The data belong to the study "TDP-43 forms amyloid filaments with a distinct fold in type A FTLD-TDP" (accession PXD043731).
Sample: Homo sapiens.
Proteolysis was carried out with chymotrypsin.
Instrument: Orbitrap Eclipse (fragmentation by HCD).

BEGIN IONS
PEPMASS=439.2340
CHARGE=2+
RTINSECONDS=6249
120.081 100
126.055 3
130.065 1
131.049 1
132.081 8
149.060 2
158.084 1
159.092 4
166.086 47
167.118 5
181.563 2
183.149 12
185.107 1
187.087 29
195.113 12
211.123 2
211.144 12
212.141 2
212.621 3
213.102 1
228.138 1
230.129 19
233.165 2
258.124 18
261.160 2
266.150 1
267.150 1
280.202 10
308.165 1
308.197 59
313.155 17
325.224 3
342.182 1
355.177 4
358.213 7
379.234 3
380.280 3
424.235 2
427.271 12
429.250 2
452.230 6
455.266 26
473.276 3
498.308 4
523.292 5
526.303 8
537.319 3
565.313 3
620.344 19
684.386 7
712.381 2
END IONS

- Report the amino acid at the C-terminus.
  Phenylalanine, symbol F.

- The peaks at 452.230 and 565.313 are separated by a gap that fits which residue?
  Observed difference: 113.083. Matching residue: leucine or isoleucine (L/I). Residue mass: 113.084.

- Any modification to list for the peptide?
  Modifications to report: none.

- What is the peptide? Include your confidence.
  AWPPIFF (prob. 99%)

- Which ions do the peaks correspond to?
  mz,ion
166.086,y1
313.155,y2
523.292,y4
620.344,y5
258.124,b2
355.177,b3
452.230,b4
565.313,b5
712.381,b6
230.129,a2
424.235,a4
537.319,a5
684.386,a6
167.118,int(PP-CO)
183.149,int(PI-CO)
195.113,int(PP)
211.144,int(PI)
233.165,int(IF-CO)
261.160,int(IF)
308.197,int(PPI)
358.213,int(PIF)
455.266,int(PPIF)
120.081,Imm-F
159.092,Imm-W